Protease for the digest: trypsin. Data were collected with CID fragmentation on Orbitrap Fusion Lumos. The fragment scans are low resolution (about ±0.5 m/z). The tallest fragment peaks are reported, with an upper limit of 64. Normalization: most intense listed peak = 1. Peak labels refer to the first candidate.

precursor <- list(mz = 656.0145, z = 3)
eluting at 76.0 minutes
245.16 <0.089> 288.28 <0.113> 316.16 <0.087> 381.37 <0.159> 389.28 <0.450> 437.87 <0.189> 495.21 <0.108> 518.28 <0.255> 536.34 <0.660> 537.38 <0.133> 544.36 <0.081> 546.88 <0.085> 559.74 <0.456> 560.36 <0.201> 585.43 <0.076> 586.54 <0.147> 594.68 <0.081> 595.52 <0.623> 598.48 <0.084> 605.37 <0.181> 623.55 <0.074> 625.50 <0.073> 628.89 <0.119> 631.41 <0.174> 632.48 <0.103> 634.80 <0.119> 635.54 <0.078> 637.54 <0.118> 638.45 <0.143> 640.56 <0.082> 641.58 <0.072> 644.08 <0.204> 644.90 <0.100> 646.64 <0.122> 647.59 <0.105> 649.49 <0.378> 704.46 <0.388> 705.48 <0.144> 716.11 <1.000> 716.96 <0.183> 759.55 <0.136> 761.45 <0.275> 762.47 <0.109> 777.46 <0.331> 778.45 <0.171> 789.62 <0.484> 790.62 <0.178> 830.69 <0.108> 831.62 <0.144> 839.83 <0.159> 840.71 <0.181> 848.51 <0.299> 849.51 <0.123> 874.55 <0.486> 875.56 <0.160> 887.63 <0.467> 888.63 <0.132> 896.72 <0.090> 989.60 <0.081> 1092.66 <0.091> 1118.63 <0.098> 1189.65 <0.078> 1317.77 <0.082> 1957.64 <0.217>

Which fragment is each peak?
716.11: b12++
536.34: y4
595.52: b10++
874.55: b7
789.62: b13++
887.63: b15-H2O++
559.74: b9++
389.28: y3
704.46: b5
649.49: y5
777.46: y6
848.51: y7
761.45: b6
518.28: y4-H2O
437.87: b7++
605.37: b4
631.41: y5-H2O
778.45: y6 M+1
875.56: b7 M+1
381.37: b6++
839.83: b14++
586.54: b10-H2O++
705.48: b5 M+1
759.55: y6-H2O
537.38: y4 M+1
849.51: y7 M+1
288.28: y2
762.47: b6 M+1
495.21: b8++
1118.63: b9
1092.66: y9
896.72: b15++
546.88: y9++
1317.77: b11
989.60: b8
1189.65: b10

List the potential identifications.
[TMT6plex]-FGGNVGLDEAQIM[Oxidation]TLR
Estimated confidence: 99%